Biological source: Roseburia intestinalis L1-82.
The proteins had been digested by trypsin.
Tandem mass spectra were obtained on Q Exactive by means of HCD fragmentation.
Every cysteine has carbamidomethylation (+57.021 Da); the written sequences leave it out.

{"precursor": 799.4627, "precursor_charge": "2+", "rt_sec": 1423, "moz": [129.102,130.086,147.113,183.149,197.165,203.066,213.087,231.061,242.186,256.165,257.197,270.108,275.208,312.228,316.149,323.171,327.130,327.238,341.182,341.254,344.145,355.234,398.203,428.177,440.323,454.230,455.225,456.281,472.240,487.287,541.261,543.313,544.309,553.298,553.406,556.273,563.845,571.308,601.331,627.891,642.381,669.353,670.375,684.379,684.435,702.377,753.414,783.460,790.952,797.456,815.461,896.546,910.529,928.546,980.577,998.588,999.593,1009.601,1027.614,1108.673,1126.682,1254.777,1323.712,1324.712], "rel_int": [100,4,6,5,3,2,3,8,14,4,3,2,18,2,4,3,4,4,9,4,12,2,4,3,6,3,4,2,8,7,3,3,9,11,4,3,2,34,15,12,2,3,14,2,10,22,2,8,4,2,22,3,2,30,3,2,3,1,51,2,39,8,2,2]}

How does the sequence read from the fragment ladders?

For precursor m/z 799.4627 and charge 2+: neutral mass 1596.911 Da.

y ladder as read from the C-terminus, with water plus a proton (19.018) as the base:
y1 147.113: +128.095 = K
y2 275.208: +128.095 = K
y4 487.287: +212.079 = a gap consistent with D + P
y5 544.309: +57.022 = G
y6 601.331: +57.022 = G
y7 702.377: +101.046 = T
y8 815.461: +113.084 = L/I
y9 928.546: +113.085 = L/I
y10 1027.614: +99.068 = V
y11 1126.682: +99.068 = V
y12 1254.777: +128.095 = K
From the final y ion to the full peptide (MH+): 343.14 = a gap of unknown composition

b series | from N-terminus | start H+ (1.007):
b2 231.061: +230.054 = a mass that would fit D + D
b3 344.145: +113.084 = L/I
b4 472.240: +128.095 = K
b5 571.308: +99.068 = V
b6 670.375: +99.067 = V
b7 783.460: +113.085 = L/I
b8 896.546: +113.086 = L/I
b(n) 1323.712: +427.166 = a gap of unknown composition
The last b ion falls 256.20 short of MH+ minus water, which corresponds to a mass that would fit K + K

What the steps support is [230.054]LKVVLLTGG[212.079]KK; they leave the rest open. Each L may be isoleucine.

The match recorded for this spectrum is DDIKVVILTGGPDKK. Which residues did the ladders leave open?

DD weighs 230.054, for the gap of 230.054.
PD weighs 212.080, for the gap of 212.079.
Total: 1596.909 Da calculated, 1596.911 Da from the precursor.

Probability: 0.99
Peak labels:
147.113  y1
275.208  y2
487.287  y4
544.309  y5
601.331  y6
702.377  y7
815.461  y8
928.546  y9
1027.614  y10
1126.682  y11
563.845  y11^2
1254.777  y12
627.891  y12^2
684.435  y13^2
231.061  b2
344.145  b3
472.240  b4
571.308  b5
670.375  b6
783.460  b7
896.546  b8
1323.712  b13
129.102  y1-H2O
130.086  y1-NH3
257.197  y2-H2O
797.456  y8-H2O
910.529  y9-H2O
1009.601  y10-H2O
1108.673  y11-H2O
454.230  b4-H2O
553.298  b5-H2O
203.066  a2
316.149  a3
543.313  a5
642.381  a6
790.952  parent-NH3^2
213.087  int. PD
242.186  int. IK
270.108  int. GPD
312.228  int. VVI
327.130  int. GGPD
327.238  int. KVV
341.182  int. PDK
341.254  int. IKV
398.203  int. GPDK
440.323  int. IKVV
456.281  int. DIKV
1324.712  b13 M+1